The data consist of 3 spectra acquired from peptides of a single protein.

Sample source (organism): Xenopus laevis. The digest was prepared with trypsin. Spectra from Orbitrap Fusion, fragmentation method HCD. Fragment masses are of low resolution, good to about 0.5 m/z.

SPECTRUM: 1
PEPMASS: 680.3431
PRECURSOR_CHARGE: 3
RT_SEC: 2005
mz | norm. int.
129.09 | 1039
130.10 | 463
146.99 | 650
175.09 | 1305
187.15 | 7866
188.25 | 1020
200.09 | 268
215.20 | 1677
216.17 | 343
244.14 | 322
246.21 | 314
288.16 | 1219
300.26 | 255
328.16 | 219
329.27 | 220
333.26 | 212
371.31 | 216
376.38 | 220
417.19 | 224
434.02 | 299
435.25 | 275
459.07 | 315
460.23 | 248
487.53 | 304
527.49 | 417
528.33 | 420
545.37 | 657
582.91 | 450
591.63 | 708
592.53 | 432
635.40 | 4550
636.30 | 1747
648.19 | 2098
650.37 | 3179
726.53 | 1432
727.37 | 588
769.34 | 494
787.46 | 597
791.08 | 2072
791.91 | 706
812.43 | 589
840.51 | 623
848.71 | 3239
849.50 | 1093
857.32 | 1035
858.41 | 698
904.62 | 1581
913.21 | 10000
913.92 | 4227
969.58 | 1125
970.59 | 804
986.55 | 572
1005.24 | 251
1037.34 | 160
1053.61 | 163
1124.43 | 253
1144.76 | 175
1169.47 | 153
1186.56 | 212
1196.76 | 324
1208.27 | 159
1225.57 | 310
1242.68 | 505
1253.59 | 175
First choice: TLEDEARTHEAQIQEIR
Chance of being right: 0.99
Marked peaks: 913.21 y15^2+, 187.15 a2, 848.71 y14^2+, 791.08 y13^2+, 215.20 b2, 726.53 y12^2+, 175.09 y1, 288.16 y2, 969.58 y16^2+, 857.32 y7, 858.41 y7 M+1, 545.37 y4, 986.55 y8, 769.34 y6-NH3, 528.33 y4-NH3, 417.19 y3, 1253.59 b11, 1053.61 b9

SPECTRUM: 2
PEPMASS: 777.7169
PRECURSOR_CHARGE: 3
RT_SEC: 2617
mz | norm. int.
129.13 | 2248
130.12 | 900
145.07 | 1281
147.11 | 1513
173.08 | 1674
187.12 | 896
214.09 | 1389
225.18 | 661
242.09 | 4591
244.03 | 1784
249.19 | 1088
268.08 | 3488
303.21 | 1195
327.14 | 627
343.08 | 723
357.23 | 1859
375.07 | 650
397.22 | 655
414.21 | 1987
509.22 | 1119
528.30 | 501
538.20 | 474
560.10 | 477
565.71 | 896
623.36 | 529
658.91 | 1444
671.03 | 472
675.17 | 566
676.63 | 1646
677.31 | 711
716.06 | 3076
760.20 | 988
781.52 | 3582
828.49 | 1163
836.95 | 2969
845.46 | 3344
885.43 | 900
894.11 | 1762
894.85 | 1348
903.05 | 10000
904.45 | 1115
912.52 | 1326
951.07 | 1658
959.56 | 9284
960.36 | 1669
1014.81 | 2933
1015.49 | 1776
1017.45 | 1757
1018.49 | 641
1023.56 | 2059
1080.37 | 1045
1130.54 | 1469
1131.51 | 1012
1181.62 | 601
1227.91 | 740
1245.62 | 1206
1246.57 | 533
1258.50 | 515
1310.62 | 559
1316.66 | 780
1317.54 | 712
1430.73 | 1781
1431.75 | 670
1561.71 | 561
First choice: ATLQIDQMNADLNAERSNAQK
Chance of being right: 0.99
Marked peaks: 903.05 y16^2+, 959.56 y17^2+, 781.52 y14^2+, 268.08 b3-H2O, 845.46 y15^2+, 716.06 y13^2+, 129.13 y1-H2O, 1023.56 y18^2+, 414.21 b4, 1430.73 y13, 1015.49 b9, 894.11 y16-H2O^2+, 1017.45 y9, 173.08 b2, 147.11 y1, 1130.54 y10 or y20^2+, 658.91 y12^2+, 145.07 a2, 1245.62 y11, 509.22 y9^2+ or b5-H2O, 1080.37 y19^2+, 885.43 y8-H2O, 565.71 y10^2+, 1316.66 y12, 1317.54 y12 M+1, 1431.75 y13 M+1, 397.22 b4-NH3, 1018.49 y9 M+1, 1561.71 y14, 1246.57 y11 M+1, 623.36 y11^2+

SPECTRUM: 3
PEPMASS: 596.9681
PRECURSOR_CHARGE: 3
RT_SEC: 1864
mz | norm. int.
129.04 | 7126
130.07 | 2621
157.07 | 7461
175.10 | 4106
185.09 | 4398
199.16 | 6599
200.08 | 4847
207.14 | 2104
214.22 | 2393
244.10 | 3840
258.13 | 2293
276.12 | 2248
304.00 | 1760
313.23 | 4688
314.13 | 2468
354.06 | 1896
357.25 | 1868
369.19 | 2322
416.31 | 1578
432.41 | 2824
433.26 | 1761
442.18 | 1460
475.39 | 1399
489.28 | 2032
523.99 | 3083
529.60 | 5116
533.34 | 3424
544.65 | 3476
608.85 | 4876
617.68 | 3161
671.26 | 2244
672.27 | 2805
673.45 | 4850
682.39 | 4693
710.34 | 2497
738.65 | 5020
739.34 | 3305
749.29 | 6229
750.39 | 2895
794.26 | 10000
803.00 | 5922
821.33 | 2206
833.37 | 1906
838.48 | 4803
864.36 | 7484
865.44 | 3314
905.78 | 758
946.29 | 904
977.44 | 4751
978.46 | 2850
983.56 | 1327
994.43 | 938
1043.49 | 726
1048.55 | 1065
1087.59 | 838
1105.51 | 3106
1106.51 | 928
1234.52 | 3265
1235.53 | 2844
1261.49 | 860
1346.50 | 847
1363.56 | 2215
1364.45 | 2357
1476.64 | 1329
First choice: IAQLEEQLDSETKER
Chance of being right: 0.99
Marked peaks: 864.36 y7, 157.07 a2 or y1-H2O, 749.29 y6, 803.00 y13^2+, 738.65 y12^2+, 838.48 y14^2+, 977.44 y8, 682.39 y11^2+, 313.23 b3, 185.09 b2, 175.10 y1, 533.34 y4, 865.44 y7 M+1, 1234.52 y10, 617.68 y10^2+, 1105.51 y9, 750.39 y6 M+1, 978.46 y8 M+1, 1235.53 y10 M+1, 432.41 y3 or y7^2+, 1364.45 y11 M+1, 369.19 y9^3+, 1363.56 y11, 489.28 y8^2+, 304.00 y2, 1476.64 y12, 1106.51 y9 M+1

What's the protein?
Myosin-9 (myh9.S, A0A1L8GGP5).